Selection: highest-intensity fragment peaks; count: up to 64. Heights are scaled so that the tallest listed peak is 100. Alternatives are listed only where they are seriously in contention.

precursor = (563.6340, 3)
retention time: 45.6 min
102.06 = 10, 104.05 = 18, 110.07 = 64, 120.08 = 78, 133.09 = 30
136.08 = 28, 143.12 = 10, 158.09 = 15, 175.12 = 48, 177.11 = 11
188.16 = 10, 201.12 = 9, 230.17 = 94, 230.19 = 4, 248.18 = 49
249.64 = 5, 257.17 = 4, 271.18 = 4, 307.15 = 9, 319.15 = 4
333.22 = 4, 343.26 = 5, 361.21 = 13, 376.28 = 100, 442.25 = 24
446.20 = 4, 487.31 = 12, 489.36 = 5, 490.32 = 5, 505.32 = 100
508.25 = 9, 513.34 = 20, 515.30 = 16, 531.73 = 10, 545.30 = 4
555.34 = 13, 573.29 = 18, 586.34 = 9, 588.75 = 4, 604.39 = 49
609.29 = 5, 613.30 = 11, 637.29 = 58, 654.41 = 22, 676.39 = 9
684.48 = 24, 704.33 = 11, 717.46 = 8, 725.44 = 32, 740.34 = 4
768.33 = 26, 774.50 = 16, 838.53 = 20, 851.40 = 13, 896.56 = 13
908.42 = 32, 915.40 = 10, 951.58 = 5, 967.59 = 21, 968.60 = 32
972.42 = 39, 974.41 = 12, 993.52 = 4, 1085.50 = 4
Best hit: [TMT6plex]-MM[Oxidation]EMFGLVEK[TMT6plex], highly likely, 95%
Mods: a TMT 6/10/11-plex tag on the N-terminus, oxidation on M2 and a TMT 6/10/11-plex tag on K10
Chemical formula: C69[13C]8H127N13[15N]2O20S3
Calculated mass: 1687.8753 Da
Precursor mass error: +2.9 ppm
Intensity explained: 54%
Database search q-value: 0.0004
Source protein: Collagen alpha-1(XIV) chain (COL14A1, Q05707)
Residues: 1232-1241
Taxon: Homo sapiens
Explained peaks: 102.06 E immonium, 104.05 M immonium, 120.08 F immonium, 230.17 intact tag, 333.22 a1, 361.21 b1, 376.28 y1, 487.31 y2-H2O, 505.32 y2, 508.25 b2, 573.29 b3-CH4SO, 604.39 y3, 609.29 a3, 637.29 b3, 704.33 b4-CH4SO, 717.46 y4, 740.34 a4, 768.33 b4, 774.50 y5, 851.40 b5-CH4SO, 908.42 b6-CH4SO, 915.40 b5, 972.42 b6, 1085.50 b7

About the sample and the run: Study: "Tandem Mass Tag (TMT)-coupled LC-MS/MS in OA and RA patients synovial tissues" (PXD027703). This sample is of Homo sapiens origin. Recorded for this sample: run type: fraction series; material: synovial tissue; mixed groups: rheumatoid arthritis pools and osteoarthritis pools; extract: high pH reversed-phase peptide fraction. enzyme=trypsin. The mass spectrometer used was Q Exactive, with HCD as the fragmentation method.